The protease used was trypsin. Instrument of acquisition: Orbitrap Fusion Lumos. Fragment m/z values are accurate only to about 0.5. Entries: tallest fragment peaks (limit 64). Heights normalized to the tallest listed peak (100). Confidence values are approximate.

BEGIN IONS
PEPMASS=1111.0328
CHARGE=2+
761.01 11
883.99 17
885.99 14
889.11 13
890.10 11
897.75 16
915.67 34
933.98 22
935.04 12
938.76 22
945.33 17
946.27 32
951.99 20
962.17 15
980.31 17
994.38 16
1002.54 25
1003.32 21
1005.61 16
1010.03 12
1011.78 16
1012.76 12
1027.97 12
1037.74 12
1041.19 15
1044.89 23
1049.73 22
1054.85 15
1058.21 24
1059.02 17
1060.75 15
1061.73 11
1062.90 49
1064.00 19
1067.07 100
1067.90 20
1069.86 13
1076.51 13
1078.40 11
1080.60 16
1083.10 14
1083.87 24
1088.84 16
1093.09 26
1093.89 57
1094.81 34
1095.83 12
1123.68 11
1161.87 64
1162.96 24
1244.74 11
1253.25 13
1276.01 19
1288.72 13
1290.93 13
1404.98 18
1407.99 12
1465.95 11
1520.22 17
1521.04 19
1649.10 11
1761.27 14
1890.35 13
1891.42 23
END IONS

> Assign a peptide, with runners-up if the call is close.
IPYGFHSIFVNEDQLENQA
Estimated probability: 99%

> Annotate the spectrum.
1060.75 y9, 1054.85 y18++, 915.67 b8, 1062.90 b9, 1161.87 b10, 1276.01 b11, 1404.98 b12, 1761.27 b15, 897.75 b8-H2O, 1044.89 b9-H2O, 1061.73 y9 isotope, 1064.00 b9 isotope, 1162.96 b10 isotope

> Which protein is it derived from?
carotenoid 9,10-dioxygenase (CCD1A-1, D8QUS2), residues 531 to 549.